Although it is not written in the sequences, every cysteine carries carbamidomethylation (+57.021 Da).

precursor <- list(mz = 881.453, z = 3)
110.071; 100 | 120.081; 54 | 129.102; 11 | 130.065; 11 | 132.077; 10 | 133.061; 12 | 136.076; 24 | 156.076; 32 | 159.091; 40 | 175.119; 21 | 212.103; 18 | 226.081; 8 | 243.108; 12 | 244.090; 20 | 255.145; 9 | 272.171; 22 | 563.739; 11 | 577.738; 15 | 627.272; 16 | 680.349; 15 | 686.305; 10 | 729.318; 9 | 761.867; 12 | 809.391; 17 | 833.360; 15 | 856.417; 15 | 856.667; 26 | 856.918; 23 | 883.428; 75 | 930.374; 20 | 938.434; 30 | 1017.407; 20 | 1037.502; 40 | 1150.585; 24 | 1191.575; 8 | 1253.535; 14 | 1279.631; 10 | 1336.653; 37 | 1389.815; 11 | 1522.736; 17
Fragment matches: y1 +H at 156.076 | y12 at 1389.815 | b6 at 686.305 | b8 +ED at 930.374 | b9 +S at 1017.407 | b10(2+) +H at 577.738 | b11 +V at 1253.535 | b11(2+) at 627.272 | immonium H at 110.071
Putative IDs:
  RDLEGDEDSHVPNVTLLIQELIH: fairly confident, 85%
  anything else: doubtful, 15%
Mods: none; Matched intensity: 27%; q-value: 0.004; Protein match: Protein polybromo-1 (PBRM1, Q86U86); Protein positions: 761-783; Taxon: Homo sapiens; Neutral mass: 2641.337 Da; Termini: one end was not made by the enzyme; Order not shown by the fragments: R1-D6, E7-D8, P12-I22

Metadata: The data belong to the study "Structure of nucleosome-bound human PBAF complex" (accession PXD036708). Material from Homo sapiens was analysed. Experimental condition: strain: Expi293F; material: purified recombinant PBAF complex bound to acetylated nucleosome; treatment: DSS cross-linking with ADP-BeF3. Peptides were produced with trypsin as the protease. Instrument: Q Exactive (fragmentation by HCD).